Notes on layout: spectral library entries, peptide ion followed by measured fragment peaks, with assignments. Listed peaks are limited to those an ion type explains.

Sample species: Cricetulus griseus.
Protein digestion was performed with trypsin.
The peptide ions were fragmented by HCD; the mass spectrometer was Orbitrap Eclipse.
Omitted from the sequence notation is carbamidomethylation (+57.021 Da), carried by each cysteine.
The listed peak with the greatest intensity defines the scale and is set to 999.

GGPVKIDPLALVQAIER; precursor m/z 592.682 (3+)
[175.119,245] "y1+"
[311.171,70] "b4+"
[382.719,222] "b8++"
[417.245,162] "y3+"
[439.262,159] "b5+"
[454.265,69] "int. KIDP"
[474.777,210] "b10++"
[488.282,457] "y4+"
[599.313,136] "y5-NH3+"
[616.338,999] "y5+"
[649.367,117] "b7-H2O+"
[667.379,121] "b7+"
[715.404,671] "y6+"
[764.435,269] "b8+"
[828.490,357] "y7+"
[877.517,222] "b9+"
[899.532,302] "y8+"
[948.552,630] "b10+"
[1061.635,271] "b11+"
Estimated confidence: 0.99

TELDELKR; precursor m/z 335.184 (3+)
[175.118,925] "y1+"
[203.102,743] "a2+"
[208.652,489] "y3++"
[231.097,174] "b2+"
[264.169,297] "y4-H2O++"
[303.214,219] "y2+"
[330.686,513] "y5++"
[387.228,999] "y6++"
[416.299,361] "y3+"
[442.741,795] "y7-H2O++"
[451.756,452] "y7++"
[545.343,458] "y4+"
[660.364,912] "y5+"
Estimated confidence: 0.99

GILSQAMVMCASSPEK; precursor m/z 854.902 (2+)
[171.112,439] "b2+"
[284.197,305] "b3+"
[287.135,138] "int. SQA"
[314.134,194] "int. SPE"
[373.212,402] "y3+"
[460.239,306] "y4+"
[547.269,274] "y5+"
[618.312,158] "y6+"
[778.334,428] "y7+"
[845.908,468] "precursor-H2O++"
[846.398,467] "precursor-NH3++"
[909.378,922] "y8+"
[1008.447,771] "y9+"
[1139.489,848] "y10+"
[1210.522,999] "y11+"
[1321.554,146] "y12-NH3+"
[1338.593,278] "y12+"
[1407.619,195] "y13-H2O+"
[1425.609,501] "y13+"
Estimated confidence: 0.99

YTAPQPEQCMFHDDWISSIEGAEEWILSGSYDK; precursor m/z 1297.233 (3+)
[318.144,391] "b3-H2O+"
[543.258,91] "b5-H2O+"
[561.266,276] "b5+"
[569.255,309] "y5+"
[656.286,806] "y6+"
[769.372,859] "y7+"
[860.856,82] "b14++"
[882.450,401] "y8+"
[1045.410,102] "b17-NH3++"
[1068.530,450] "y9+"
[1197.578,270] "y10+"
[1326.633,430] "y11+"
[1397.662,197] "y12+"
[1454.683,999] "y13+"
[1552.665,143] "b26-NH3++"
[1565.731,108] "y14-H2O+"
[1566.715,127] "y14-NH3+"
[1583.721,905] "y14+"
[1665.209,610] "y28++"
[1696.805,220] "y15+"
[1768.740,147] "y30-H2O++"
[1777.758,198] "y30++"
[1783.828,297] "y16+"
[1870.868,799] "y17+"
[2170.034,115] "y19+"
Estimated confidence: 0.99

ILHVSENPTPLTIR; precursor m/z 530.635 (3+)
[171.113,177] "int. PT-CO"
[175.119,89] "y1+"
[183.150,36] "int. PL-CO"
[199.106,35] "int. PT"
[199.180,64] "a2+"
[209.139,21] "int. HV-CO"
[211.143,21] "int. PL"
[237.135,38] "int. HV"
[300.198,141] "y5++"
[364.233,116] "b3+"
[388.700,19] "b7-NH3++"
[389.250,34] "y3+"
[397.210,49] "b7++"
[463.302,61] "b4+"
[502.335,53] "y4+"
[582.369,54] "y5-NH3+"
[599.386,999] "y5+"
[661.369,50] "b6-H2O+"
[679.383,102] "b6+"
[776.388,43] "b7-NH3+"
[779.474,28] "y7-H2O+"
[793.417,320] "b7+"
[797.488,43] "y7+"
Estimated confidence: 0.99

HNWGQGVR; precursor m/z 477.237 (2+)
[101.070,45] "Q immonium"
[110.071,999] "H immonium"
[158.092,41] "y1-NH3+"
[175.119,167] "y1+"
[235.082,53] "b2-NH3+"
[252.109,223] "b2+"
[468.232,74] "precursor-H2O++"
[468.728,121] "precursor-NH3++"
[516.291,125] "y5+"
[702.365,330] "y6+"
[799.384,35] "y7-NH3+"
[816.409,423] "y7+"
Estimated confidence: 0.95